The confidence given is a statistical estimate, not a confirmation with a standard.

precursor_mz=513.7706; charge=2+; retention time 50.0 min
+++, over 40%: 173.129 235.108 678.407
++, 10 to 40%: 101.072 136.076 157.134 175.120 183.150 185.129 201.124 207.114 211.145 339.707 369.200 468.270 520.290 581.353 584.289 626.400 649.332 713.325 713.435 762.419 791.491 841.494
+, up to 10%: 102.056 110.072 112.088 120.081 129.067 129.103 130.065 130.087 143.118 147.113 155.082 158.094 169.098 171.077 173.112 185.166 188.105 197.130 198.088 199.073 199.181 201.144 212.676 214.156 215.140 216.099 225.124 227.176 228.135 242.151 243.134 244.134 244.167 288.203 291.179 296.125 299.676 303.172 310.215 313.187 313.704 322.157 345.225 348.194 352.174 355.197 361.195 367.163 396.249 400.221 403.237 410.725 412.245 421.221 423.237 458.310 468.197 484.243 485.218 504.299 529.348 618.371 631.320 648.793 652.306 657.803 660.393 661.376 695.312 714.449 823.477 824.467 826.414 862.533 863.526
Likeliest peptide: SLIEVYM[+15.9949]R (0.90)
Modifications: oxidation on M7
Molecular formula: C45H75N11O14S
Calculated monoisotopic mass: 1025.5216 Da
Matched intensity: 27%
Protein: Alpha-N-acetylgalactosaminidase (NAGA, P17050)
Position in protein: 322-329
Neutral mass: 1025.527 Da
Order not fixed by the main ion series: S1-L2
Peak identities: y1 (175.120); y2 (322.157); y3 (485.218); y4 (584.289); y5 (713.325); y6 (826.414); b2 (201.124); y1-NH3 (158.094); y3-CH4SO (421.221); y3-NH3 (468.197); y4-CH4SO (520.290); y5-CH4SO (649.332); y5-H2O (695.312); y6-CH4SO (762.419); a2 (173.129); Imm-E (102.056); Imm-R-NH3 (112.088); Imm-Y (136.076)

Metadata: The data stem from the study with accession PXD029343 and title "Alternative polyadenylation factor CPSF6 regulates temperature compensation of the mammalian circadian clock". The sample was taken from Homo sapiens. Experimental condition: strain: U-2 OS; material: cells. The proteins underwent trypsin digestion. The fragmentation method was HCD, and the measurements were made on Q Exactive HF.